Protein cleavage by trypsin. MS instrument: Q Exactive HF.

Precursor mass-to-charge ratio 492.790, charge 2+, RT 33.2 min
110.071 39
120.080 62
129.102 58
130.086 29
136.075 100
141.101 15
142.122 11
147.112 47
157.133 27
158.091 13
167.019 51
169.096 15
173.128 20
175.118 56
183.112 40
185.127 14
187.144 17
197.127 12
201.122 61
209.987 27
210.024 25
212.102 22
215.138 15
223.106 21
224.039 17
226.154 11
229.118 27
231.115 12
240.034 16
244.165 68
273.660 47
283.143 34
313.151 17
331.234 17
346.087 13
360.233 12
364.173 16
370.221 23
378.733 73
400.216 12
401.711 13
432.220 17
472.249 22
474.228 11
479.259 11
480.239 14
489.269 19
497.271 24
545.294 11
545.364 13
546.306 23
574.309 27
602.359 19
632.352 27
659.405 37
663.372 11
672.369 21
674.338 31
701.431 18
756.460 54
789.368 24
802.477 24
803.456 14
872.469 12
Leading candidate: LDPNTLAIK (prob. 99%)
Mods: none
Calculated monoisotopic mass: 983.5651 Da
Backbone bonds with an ion: 5 of 8
Residues whose order the peaks leave open: L1-D2, T5-L6, A7-I8
Peak labels: 129.102 y1-H2O, 130.086 y1-NH3, 147.112 y1, 201.122 a2, 229.118 b2, 313.151 internal PNT, 331.234 y3, 370.221 y7-NH3(2+), 378.733 y7(2+), 400.216 internal NTLA, 497.271 internal PNTLA, 545.364 y5, 659.405 y6, 756.460 y7